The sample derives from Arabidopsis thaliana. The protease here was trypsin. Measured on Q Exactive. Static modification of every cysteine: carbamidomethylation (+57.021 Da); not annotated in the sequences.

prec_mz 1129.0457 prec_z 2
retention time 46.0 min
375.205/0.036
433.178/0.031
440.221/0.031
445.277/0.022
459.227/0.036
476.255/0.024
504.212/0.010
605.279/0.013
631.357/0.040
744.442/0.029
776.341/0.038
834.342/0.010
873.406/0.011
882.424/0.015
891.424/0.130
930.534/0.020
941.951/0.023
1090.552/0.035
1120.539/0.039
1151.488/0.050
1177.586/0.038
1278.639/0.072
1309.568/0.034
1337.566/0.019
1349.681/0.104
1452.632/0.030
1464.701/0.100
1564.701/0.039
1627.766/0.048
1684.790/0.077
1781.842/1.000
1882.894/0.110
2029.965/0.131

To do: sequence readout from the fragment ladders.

Neutral mass 2256.077 Da (precursor m/z 1129.0457, 2+).

y-ion series, C-terminus onward, starting at 19.018 (water plus a proton):
y 445.277: +426.259 = residues left unassigned
y 631.357: +186.080 = W
y 744.442: +113.085 = L/I
y 930.534: +186.092 = W
y 1090.552: +160.018 = C(+57.02)
y 1177.586: +87.034 = S
y 1278.639: +101.053 = T
y 1349.681: +71.042 = A
y 1464.701: +115.020 = D
y 1627.766: +163.065 = Y
y 1684.790: +57.024 = G
y 1781.842: +97.052 = P
y 1882.894: +101.052 = T
y 2029.965: +147.071 = F
From the last y ion up to MH+: 227.12 = a gap consistent with A + R, or L/I + N, or Q + V

b series (read from the N-terminus; start 1.007, a proton):
b 375.205: +374.198 = residues left unassigned
b 476.255: +101.050 = T

Reading, N- to C-terminus: {227.12}FTPGYDATSCWLW{426.259} (unresolved stretches are given as masses). Leu and Ile weigh the same, so both are written L.

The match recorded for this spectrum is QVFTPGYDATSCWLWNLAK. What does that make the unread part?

- QV: calculated 227.127, observed 227.12
- NLAK: calculated 426.259, observed 426.259
Calculated mass 2256.067 Da; observed 2256.077 Da.

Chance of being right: 99%
Fragment assignments: 445.277 [y4], 631.357 [y5], 744.442 [y6], 930.534 [y7], 1090.552 [y8], 1177.586 [y9], 1278.639 [y10], 1349.681 [y11], 1464.701 [y12], 1627.766 [y13], 1684.790 [y14], 1781.842 [y15], 891.424 [y15++], 1882.894 [y16], 941.951 [y16++], 2029.965 [y17], 375.205 [b3], 476.255 [b4], 882.424 [y15-H2O++], 459.227 [b4-NH3], 1309.568 [b12-H2O], 1120.539 [prec-NH3++], 504.212 [internal PGYDA]